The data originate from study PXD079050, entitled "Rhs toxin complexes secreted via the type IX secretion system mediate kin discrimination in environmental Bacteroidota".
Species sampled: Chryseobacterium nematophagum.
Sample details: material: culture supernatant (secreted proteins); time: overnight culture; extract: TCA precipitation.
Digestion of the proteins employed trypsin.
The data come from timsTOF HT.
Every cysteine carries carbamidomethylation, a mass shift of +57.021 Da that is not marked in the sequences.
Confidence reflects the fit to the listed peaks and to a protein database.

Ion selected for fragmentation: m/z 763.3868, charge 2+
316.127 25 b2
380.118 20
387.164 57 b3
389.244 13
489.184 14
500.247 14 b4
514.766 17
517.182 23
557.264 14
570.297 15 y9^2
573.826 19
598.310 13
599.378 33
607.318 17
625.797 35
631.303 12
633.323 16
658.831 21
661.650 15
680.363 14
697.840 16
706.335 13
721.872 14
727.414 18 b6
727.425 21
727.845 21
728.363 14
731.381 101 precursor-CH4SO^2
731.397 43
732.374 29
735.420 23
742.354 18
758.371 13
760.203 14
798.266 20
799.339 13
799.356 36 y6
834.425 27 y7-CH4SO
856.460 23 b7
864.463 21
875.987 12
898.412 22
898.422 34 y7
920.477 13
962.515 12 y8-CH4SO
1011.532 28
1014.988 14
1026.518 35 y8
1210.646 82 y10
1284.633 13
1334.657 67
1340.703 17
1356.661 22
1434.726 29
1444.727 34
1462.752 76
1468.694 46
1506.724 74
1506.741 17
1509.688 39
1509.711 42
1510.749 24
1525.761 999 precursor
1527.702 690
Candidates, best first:
1) WEALKVENPHM(+15.99)R (good, 90%)
Mods: oxidation on M11 | Mass error: +5.4 ppm | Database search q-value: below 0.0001